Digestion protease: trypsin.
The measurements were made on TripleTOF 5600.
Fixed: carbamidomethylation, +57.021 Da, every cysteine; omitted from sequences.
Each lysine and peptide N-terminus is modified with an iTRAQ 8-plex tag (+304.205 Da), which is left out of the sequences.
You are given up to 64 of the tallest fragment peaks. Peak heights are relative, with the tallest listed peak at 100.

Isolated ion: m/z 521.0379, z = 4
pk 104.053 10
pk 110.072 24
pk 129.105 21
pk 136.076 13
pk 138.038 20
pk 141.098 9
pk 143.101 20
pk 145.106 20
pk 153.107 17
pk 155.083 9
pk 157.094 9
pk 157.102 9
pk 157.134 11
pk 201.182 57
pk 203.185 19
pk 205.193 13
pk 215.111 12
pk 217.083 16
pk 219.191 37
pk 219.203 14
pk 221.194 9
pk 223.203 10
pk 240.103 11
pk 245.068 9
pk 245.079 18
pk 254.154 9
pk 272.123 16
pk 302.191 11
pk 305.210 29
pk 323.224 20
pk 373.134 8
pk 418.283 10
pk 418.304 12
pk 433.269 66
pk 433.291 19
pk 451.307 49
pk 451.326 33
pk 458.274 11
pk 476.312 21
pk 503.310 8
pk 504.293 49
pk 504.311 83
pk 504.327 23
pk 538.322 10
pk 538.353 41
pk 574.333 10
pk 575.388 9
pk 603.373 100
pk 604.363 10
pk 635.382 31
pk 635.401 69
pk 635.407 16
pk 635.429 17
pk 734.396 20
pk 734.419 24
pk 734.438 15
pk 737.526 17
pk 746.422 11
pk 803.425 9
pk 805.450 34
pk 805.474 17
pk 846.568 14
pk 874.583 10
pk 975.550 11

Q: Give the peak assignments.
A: 104.053 -> immonium M, 272.123 -> int(GVD), 305.210 -> cleaved tag, 373.134 -> int(DEQ), 433.269 -> b1+, 451.326 -> y1+, 476.312 -> a2+, 504.311 -> b2+, 538.353 -> y2+, 575.388 -> a3+, 603.373 -> b3+, 635.401 -> y3+, 734.419 -> b4+, 746.422 -> y4-NH3+, 805.450 -> b5+, 975.550 -> b7+

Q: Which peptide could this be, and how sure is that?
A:
1. QAVMAIGVDEQPSK: 0.99

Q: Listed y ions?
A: y1, y2 and y3.

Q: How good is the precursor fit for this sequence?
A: We calculate m/z 521.0435, so the error is -10.7 ppm.

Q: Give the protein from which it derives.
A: D-3-phosphoglycerate dehydrogenase (Ahy_B09g099960, A0A444XV99), residues 566 to 579; it is shared, with other genes numbering 2.